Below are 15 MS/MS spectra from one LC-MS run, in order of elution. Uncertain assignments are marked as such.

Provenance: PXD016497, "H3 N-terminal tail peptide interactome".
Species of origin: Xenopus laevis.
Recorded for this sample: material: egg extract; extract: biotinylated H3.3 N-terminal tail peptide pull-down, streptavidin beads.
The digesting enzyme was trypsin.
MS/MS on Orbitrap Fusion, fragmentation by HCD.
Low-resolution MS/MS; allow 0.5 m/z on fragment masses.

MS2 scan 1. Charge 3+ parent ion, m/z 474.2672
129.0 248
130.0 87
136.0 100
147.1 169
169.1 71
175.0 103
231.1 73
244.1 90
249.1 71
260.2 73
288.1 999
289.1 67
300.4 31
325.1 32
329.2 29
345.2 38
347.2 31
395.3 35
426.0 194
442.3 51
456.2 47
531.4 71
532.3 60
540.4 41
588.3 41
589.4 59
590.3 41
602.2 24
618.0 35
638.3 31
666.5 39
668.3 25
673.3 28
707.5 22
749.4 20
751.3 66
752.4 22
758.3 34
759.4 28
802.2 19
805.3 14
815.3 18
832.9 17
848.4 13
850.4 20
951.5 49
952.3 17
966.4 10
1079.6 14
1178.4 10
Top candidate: SGPVQTVYKELAK with an M+1 precursor [99%]
Elemental formula: C64H106N16O20
Order taken from the database: S1-G2, P3-V4, K9-A12
Peak assignments:
129.0: y(1)-H2O
426.0: y(7)(2+)
147.1: y(1)
136.0: imm. Y
531.4: y(9)-H2O(2+)
751.3: y(6)
442.3: y(4)-H2O
951.5: y(8)
540.4: y(9)(2+)
588.3: y(5)
638.3: y(11)(2+)
752.4: y(6)+i
850.4: y(7)
1079.6: y(9)

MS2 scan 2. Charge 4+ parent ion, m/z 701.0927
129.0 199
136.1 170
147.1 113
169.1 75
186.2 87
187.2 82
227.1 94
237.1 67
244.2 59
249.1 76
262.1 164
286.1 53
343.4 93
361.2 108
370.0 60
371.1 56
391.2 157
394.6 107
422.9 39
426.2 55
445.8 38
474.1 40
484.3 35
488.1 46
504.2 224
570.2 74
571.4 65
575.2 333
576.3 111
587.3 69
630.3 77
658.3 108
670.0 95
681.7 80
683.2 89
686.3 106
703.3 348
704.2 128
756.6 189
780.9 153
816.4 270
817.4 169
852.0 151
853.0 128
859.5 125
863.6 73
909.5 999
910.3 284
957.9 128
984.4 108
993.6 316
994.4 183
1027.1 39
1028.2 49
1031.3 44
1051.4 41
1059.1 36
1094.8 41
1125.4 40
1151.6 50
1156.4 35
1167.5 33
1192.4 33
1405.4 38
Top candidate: LANVHQATSEN[+0.9840]HEQAADPAIQALESR [55%] / LANVHQATSENHEQ[+0.9840]AADPAIQALESR [10%] / LAN[+0.9840]VHQATSENHEQAADPAIQALESR [10%] / LANVHQ[+0.9840]ATSENHEQAADPAIQALESR [5%]
Localization is not certain.
Peak assignments, assuming the first:
909.5: b(17)(2+)
703.3: y(6)
575.2: y(5)
993.6: b(19)(2+)
816.4: y(7)
504.2: y(4)
756.6: y(21)(3+)
262.1: y(2)
391.2: y(3)
780.9: b(14)(2+)
852.0: b(16)(2+)
957.9: b(18)(2+)
704.2: y(6)+i
576.3: y(5)+i
686.3: y(6)-NH3
244.2: y(2)-H2O
1051.4: b(10)

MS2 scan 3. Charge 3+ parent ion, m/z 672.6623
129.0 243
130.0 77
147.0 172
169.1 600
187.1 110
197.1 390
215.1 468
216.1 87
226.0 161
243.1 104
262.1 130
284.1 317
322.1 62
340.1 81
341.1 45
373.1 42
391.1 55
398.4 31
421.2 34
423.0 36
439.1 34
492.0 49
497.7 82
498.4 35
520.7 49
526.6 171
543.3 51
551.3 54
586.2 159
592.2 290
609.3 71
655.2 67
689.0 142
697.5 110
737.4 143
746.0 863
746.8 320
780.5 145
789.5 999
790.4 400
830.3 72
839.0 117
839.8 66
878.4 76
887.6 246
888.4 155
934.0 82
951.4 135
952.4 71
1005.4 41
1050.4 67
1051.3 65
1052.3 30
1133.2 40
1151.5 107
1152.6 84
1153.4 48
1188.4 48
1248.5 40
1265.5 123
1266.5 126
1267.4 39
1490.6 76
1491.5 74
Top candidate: Q[+0.9840]LPVSPQNTVSVRCDEDK [95%]
Elemental formula: C83H138N24O32S
Order taken from the database: Q1-L2, S11-R13, C14-D15
Peak assignments:
789.5: y(14)(2+)
746.0: y(13)(2+)
215.1: a(2)
592.2: y(16)(3+) or y(5)-NH3
887.6: y(16)(2+)
129.0: y(1)-H2O
147.0: y(1)
526.6: y(14)(3+)
226.0: b(2)-NH3
586.2: y(16)-H2O(3+) or y(16)-NH3(3+)
780.5: y(14)-H2O(2+)
951.4: y(8)
262.1: y(2)
1265.5: y(11)
839.0: y(15)(2+)
697.5: y(12)(2+)
1151.5: y(10)
243.1: b(2)
497.7: y(13)(3+)
340.1: b(3)
1490.6: y(13)
1491.5: y(13)+i
952.4: y(8)+i
609.3: y(5)
1050.4: y(9)
322.1: b(3)-H2O
391.1: y(3)
373.1: y(3)-H2O
1248.5: y(11)-NH3
439.1: b(4)
421.2: b(4)-H2O

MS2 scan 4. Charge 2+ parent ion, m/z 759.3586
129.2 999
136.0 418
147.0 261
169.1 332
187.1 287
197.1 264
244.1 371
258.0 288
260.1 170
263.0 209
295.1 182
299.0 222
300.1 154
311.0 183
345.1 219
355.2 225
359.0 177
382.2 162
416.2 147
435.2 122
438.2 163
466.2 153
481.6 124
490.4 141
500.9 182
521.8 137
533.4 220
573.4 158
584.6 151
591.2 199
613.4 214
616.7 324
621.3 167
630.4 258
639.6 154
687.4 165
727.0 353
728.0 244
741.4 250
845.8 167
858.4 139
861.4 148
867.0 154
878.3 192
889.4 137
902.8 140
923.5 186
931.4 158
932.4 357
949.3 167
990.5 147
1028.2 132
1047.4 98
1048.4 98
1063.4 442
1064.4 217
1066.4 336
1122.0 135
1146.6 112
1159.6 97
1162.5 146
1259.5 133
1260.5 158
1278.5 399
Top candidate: AWPVNATADSMEPK with an M+1 precursor [99%]
Elemental formula: C66H101N17O22S
Protein match: CWF19-like protein 2 (cwf19l2.L, A0A8J1M5S8)
Location: 599-612
Organism: Xenopus laevis
Order taken from the database: A1-W2, T7-D9, S10-E12
Peak assignments:
129.2: y(1)-H2O
1063.4: y(10)
244.1: y(2)
258.0: b(2)
147.0: y(1)
630.4: y(12)(2+)
355.2: b(3) or y(3)-H2O
1064.4: y(10)+i
591.2: y(5)
878.3: y(8)
949.3: y(9)
621.3: b(6)-H2O
931.4: y(9)-H2O
1162.5: y(11)
1259.5: y(12)

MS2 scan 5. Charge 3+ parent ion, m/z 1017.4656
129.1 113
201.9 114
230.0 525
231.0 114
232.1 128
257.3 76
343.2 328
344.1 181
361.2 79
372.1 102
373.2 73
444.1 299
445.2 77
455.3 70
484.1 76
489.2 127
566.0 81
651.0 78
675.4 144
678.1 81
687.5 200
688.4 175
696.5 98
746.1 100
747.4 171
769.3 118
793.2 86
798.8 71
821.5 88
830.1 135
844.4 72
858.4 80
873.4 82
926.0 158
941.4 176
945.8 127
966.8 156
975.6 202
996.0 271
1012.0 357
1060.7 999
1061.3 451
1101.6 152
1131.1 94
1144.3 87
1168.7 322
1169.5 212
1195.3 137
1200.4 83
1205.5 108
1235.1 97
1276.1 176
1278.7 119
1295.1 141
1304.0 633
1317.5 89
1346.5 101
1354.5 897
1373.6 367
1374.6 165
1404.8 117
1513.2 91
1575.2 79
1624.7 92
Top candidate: NDITGN[+0.9840]VTDPDHFSYPAETTQAWKEGR [50%] / NDITGNVTDPDHFSYPAETTQAWKEGR with an M+1 precursor [10%] / NDITGNVTDPDHFSYPAETTQ[+0.9840]AWKEGR [5%]
Peak assignments, assuming the first:
1060.7: y(18)(2+)
1354.5: y(24)(2+)
1304.0: y(23)(2+)
230.0: b(2)
1373.6: y(12)
1012.0: y(17)(2+)
343.2: b(3)
1168.7: y(20)(2+)
444.1: b(4)
975.6: y(8)
687.5: y(12)(2+)
941.4: y(25)(3+)
1374.6: y(12)+i
675.4: y(5)
1295.1: y(23)-H2O(2+)
232.1: y(2)
489.2: y(4)
769.3: y(13)(2+)
201.9: a(2)
1205.5: y(10)
746.1: y(6) or y(19)(3+)
361.2: y(3)
445.2: b(4)+i
484.1: b(5)-NH3

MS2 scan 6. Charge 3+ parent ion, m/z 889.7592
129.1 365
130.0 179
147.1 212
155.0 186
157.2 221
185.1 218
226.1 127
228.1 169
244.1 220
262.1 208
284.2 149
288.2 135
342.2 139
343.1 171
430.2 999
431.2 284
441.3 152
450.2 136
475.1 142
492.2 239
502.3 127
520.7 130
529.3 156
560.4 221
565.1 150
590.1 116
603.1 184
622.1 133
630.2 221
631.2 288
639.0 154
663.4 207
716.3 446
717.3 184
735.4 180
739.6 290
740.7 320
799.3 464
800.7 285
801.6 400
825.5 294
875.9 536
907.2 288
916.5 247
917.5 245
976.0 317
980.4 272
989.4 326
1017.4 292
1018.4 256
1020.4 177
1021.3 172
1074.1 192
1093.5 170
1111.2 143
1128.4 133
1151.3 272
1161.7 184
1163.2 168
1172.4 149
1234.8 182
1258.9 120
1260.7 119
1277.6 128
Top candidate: SRGDWNLSTPGSMQEINYTVPADK with an M+1 precursor [99%]
Elemental formula: C114H176N32O40S
Order taken from the database: S1-R2, G3-N6, L7-S8, P10-M13, Q14-E15, N17-T19, P21-A22
Peak assignments:
430.2: y(4)
875.9: y(16)(2+)
716.3: b(6)
129.1: y(1)-H2O
989.4: a(9)
976.0: y(18)(2+)
825.5: y(15)(2+)
1017.4: b(9)
907.2: y(8)
431.2: y(4)+i
916.5: b(8)
630.2: y(6) or b(12)(2+)
244.1: b(2)
147.1: y(1)
262.1: y(2)
717.3: b(6)+i
1020.4: y(9)
529.3: y(5)
1277.6: y(11)
226.1: b(2)-H2O
1260.7: b(23)(2+)

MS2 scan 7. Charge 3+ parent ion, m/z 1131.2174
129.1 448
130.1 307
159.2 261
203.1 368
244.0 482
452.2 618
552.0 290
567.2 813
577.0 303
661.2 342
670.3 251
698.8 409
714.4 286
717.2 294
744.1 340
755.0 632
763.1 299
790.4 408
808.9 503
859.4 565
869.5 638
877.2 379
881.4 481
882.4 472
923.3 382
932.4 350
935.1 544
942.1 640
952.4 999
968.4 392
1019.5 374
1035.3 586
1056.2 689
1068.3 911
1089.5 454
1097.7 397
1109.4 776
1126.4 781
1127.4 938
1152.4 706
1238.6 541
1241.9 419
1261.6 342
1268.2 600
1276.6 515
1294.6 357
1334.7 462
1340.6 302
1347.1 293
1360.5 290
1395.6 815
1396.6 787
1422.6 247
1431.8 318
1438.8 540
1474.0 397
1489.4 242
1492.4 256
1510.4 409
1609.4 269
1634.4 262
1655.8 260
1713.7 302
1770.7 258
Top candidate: YVLTGRYDSAPATDGSGTALGWTVAWKN[+0.9840]NYR [95%]
Elemental formula: C152H223N41O48
Protein match: Streptavidin (P22629)
Location: 78-108
Organism: Streptomyces avidinii
Order taken from the database: Y1-D8, S9-A10, P11-A12, T13-S16, G17-T18, L20-G21, T23-V24, W26-K27, N29-Y30
Peak assignments:
952.4: y(7)
1395.6: y(11) or b(13)
567.2: y(4)
1126.4: b(10)
1152.4: y(9)
869.5: y(15)(2+)
755.0: y(12)(2+)
452.2: y(3)
1276.6: b(12)-H2O
808.9: y(23)(3+)
881.4: y(6)
790.4: y(13)(2+)
968.4: b(8)
1294.6: b(12)
577.0: y(9)(2+)
1609.4: b(30)(2+)
159.2: imm. W
670.3: y(10)(2+)

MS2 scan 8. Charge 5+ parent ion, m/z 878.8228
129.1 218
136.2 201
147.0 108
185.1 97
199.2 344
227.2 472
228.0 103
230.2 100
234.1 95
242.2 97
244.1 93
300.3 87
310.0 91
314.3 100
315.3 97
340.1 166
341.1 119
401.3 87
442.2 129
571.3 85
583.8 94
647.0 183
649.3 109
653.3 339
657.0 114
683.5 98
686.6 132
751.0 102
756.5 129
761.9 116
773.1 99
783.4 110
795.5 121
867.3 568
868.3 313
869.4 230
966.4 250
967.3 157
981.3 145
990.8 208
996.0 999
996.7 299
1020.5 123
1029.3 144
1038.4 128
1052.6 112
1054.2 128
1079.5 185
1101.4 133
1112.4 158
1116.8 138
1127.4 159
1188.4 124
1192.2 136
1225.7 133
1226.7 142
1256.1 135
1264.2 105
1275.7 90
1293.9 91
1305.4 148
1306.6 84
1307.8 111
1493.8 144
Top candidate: LAEQFPRQVLDSKASKPEDIEEEDDDVPELVGNFDEASK with an M+1 precursor [85%]
Elemental formula: C189H294N48O72
Protein match: Transcription factor BTF3 homolog 4 (btf3l4, Q4KLF5)
Location: 116-154
Organism: Xenopus laevis
Order taken from the database: L1-A2, F5-D11, S12-I20, E23-D26, P28-E29, G32-A37
Peak assignments:
996.0: b(26)(3+)
867.3: y(8)
653.3: y(12)(2+)
868.3: y(8)+i
966.4: y(9)
129.1: y(1)-H2O
1079.5: y(10)
1127.4: b(20)(2+)
967.3: y(9)+i
1305.4: y(12)
1256.1: b(22)(2+)
442.2: b(4)
649.3: b(11)(2+)
147.0: y(1)
314.3: b(3)
185.1: b(2)
234.1: y(2)
571.3: b(5)-H2O
1306.6: y(12)+i

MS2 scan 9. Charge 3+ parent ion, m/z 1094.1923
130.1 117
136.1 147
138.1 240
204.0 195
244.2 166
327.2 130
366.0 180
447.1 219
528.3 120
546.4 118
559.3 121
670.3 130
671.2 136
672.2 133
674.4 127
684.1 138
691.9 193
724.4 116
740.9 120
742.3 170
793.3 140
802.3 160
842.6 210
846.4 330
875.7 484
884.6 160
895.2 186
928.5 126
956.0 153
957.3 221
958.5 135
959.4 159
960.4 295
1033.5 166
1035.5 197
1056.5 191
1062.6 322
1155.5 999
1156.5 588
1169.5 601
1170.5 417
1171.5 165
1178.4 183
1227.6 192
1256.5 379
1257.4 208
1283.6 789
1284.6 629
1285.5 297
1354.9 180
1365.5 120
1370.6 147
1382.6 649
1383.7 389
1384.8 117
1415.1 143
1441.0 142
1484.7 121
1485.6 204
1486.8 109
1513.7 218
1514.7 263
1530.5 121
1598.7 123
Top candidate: VKDYDHAVQYYTQAIDLSPDTAIYYGNR with an M+1 precursor [90%]
Elemental formula: C148H215N37O48
Order taken from the database: V1-V8, Q13-I15, P19-D20, T21-R28
Peak assignments:
1382.6: b(11)
1169.5: y(10)
1170.5: y(10)+i
1383.7: b(11)+i
1256.5: y(11)
957.3: y(8)
1257.4: y(11)+i
691.9: b(11)(2+)
1056.5: b(9)
742.3: b(12)(2+)
956.0: b(16)(2+)
136.1: imm. Y
958.5: y(8)+i
928.5: b(8)
1484.7: y(13)
1365.5: b(11)-NH3

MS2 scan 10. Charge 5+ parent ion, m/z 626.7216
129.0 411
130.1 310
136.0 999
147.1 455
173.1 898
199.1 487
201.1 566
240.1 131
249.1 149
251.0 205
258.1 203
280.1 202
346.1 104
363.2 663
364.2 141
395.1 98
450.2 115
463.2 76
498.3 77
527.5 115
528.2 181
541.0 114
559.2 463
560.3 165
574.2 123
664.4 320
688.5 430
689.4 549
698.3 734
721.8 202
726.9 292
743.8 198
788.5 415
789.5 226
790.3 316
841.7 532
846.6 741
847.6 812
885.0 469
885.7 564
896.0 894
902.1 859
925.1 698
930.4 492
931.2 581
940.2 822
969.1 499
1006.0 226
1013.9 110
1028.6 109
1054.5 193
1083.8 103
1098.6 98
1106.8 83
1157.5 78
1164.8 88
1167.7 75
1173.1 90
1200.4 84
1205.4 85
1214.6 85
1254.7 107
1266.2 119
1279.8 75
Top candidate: EDSTHVKTASSADIIRNELGDTTQSGVGIK [75%]
Peak assignments:
847.6: b(16)-H2O(2+)
147.1: y(1)
688.5: y(7)
129.0: y(1)-H2O
721.8: b(14)(2+)
450.2: b(8)(2+)
1028.6: y(20)-H2O(2+) or a(10)
1214.6: b(12)
1157.5: y(12)-H2O

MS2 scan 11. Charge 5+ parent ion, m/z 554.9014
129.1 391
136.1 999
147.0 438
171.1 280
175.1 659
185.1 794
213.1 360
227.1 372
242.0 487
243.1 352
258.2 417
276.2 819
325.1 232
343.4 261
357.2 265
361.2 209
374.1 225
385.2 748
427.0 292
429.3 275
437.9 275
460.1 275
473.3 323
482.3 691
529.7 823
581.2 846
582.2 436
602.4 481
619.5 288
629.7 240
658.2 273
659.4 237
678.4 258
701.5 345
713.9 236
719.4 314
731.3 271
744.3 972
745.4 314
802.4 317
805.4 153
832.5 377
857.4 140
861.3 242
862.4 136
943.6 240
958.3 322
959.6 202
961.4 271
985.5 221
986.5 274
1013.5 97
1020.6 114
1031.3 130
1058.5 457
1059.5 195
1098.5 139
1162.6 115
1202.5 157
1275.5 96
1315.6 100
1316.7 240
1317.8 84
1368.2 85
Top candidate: RIDPVYIQIVEQLGSPELTEGERK with an M+1 precursor [98%]
Elemental formula: C122H201N33O40
Protein match: acetyl-CoA carboxylase (LOC108715603, A0A1L8HZX3)
Location: 2218-2241
Organism: Xenopus laevis
Order taken from the database: R1-D3, V10-Q12, G14-S15, T19-R23
Peak assignments:
136.1: imm. Y
744.3: b(6)
581.2: b(5)
529.7: y(9)(2+)
385.2: b(3)
482.3: b(4)
242.0: a(2) or b(4)(2+)
1058.5: y(9)
147.0: y(1)
129.1: a(1) or y(1)-H2O
832.5: y(7)
719.4: y(6)
745.4: b(6)+i
429.3: b(7)(2+)
658.2: y(12)(2+)
961.4: y(8)
357.2: a(3)
713.9: y(13)-NH3(2+) or y(13)-H2O(2+)
985.5: b(8)
1059.5: y(9)+i
1202.5: y(11)
857.4: b(7)
1098.5: b(9)
1315.6: y(12)
1013.5: y(18)(2+)

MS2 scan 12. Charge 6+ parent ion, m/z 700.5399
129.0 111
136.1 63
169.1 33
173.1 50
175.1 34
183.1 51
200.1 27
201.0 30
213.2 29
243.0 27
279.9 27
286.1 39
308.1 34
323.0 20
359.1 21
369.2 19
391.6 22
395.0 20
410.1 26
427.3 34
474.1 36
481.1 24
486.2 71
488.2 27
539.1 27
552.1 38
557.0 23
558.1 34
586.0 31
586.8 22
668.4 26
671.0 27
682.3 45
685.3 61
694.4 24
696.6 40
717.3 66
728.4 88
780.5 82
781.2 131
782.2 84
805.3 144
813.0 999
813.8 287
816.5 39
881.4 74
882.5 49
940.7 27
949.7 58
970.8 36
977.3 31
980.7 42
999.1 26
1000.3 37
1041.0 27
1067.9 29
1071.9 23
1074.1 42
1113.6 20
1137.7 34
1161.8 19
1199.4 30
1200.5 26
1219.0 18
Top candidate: AKPSSVDPVVPPIPM[+15.9949]NDPPPGFRDILLREGPEGFAQAIR with an M+2 precursor [55%] / AKPSSVDPVVPPIPMNDPPP[+15.9949]GFRDILLREGPEGFAQAIR with an M+2 precursor [20%]
Localization is not certain.
Peak assignments, assuming the first:
813.0: y(22)(3+)
780.5: y(21)(3+)
881.4: b(9)
685.3: b(7)
183.1: b(2)-NH3
882.5: b(9)+i
175.1: y(1)
200.1: b(2)
668.4: b(7)-NH3
359.1: y(3)

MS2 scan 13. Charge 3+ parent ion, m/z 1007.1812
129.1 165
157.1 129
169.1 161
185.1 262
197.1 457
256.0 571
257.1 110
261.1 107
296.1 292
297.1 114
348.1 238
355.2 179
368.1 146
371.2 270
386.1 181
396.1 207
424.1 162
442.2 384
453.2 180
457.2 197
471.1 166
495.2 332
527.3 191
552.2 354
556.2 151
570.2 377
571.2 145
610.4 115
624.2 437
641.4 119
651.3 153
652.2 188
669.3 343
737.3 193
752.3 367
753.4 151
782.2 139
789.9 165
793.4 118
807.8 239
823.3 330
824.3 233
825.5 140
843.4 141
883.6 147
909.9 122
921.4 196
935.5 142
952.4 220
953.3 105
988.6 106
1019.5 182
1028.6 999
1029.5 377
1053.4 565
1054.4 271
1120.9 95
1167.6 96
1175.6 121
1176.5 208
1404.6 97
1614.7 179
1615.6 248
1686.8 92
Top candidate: AIAVSAGVPVVPGTDAPISC[+47.9847]LTEAKEFSNK [85%]
Elemental formula: C131H215N33O46S
Protein match: Pyruvate carboxylase (pc.L, A0A974D4L2)
Location: 157-186
Organism: Xenopus laevis
Order taken from the database: A1-I2, A6-G7, P9-V11, P12-T14, P17-I18, S19-L21, N29-K30
Peak assignments:
1028.6: y(19)(2+)
256.0: b(3)
1053.4: y(9)
624.2: y(5)
442.2: b(5)
570.2: b(7)
752.3: y(6)
552.2: b(7)-H2O
669.3: b(8)
495.2: y(4)
823.3: y(7)
1054.4: y(9)+i
185.1: b(2)
807.8: y(14)(2+)
348.1: y(3)
952.4: y(8)
1176.5: y(22)(2+)
527.3: y(9)(2+)
1019.5: y(19)-H2O(2+)
355.2: b(4)
1614.7: y(14)
424.1: b(5)-H2O
651.3: b(8)-H2O
753.4: y(6)+i
571.2: b(7)+i
843.4: y(15)(2+)
157.1: a(2)
610.4: b(14)(2+)
261.1: y(2)
953.3: y(8)+i
1404.6: y(12)

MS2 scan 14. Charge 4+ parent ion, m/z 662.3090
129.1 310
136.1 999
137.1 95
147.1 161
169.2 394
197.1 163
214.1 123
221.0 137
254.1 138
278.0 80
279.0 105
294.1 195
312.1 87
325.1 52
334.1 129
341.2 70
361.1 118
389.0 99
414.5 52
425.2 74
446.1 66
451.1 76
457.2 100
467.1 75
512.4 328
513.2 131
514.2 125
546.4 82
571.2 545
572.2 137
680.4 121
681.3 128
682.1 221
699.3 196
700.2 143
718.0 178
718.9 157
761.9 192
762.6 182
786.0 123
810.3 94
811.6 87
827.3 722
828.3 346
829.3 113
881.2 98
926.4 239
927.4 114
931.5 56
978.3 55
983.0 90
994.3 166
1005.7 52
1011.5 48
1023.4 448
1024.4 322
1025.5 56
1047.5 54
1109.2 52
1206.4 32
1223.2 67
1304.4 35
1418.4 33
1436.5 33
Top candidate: YGLMDNYLDTTVNVPVGAQGGYFK with an aluminium ion in place of three protons (+23.958 Da); the site is not settled [90%]
Peak assignments:
136.1: imm. Y
827.3: y(8)
571.2: y(5)
1023.4: y(10)
828.3: y(8)+i
512.4: y(10)(2+)
1024.4: y(10)+i
129.1: y(1)-H2O
926.4: y(9)
682.1: y(6)-NH3
699.3: y(6)
294.1: y(2)
762.6: b(13)(2+)
718.0: b(6)
994.3: b(8)
147.1: y(1)
221.0: b(2)
572.2: y(5)+i
334.1: b(3)
681.3: y(6)-H2O
514.2: y(4)
927.4: y(9)+i
457.2: y(3)
881.2: b(7)
810.3: y(8)-NH3
1109.2: b(9)

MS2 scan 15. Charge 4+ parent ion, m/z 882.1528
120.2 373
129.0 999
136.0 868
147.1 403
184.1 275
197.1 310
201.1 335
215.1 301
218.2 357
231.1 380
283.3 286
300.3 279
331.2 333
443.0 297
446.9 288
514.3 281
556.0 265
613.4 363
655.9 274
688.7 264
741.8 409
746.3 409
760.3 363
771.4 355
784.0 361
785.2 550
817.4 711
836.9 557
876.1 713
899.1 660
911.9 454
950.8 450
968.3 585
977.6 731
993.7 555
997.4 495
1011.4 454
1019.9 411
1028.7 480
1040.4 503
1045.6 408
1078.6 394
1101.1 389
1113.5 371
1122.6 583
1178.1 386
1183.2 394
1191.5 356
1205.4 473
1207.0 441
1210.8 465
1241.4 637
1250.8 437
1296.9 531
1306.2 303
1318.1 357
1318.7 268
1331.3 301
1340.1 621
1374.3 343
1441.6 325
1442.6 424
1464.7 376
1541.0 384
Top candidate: SEKEQEDEFPFNLDEFVTVDEIVEEHGDAK with an M+1 precursor [90%]
Elemental formula: C154H226N36O59
Order taken from the database: S1-D7, E8-V17, T18-V19, D20-E21, E25-D28
Peak assignments:
129.0: y(1)-H2O
1241.4: y(11)
1340.1: y(23)(2+)
785.2: y(7)
997.4: y(9)
147.1: y(1)
120.2: imm. F
218.2: y(2)
1441.6: y(13)
443.0: y(8)(2+)
655.9: y(6)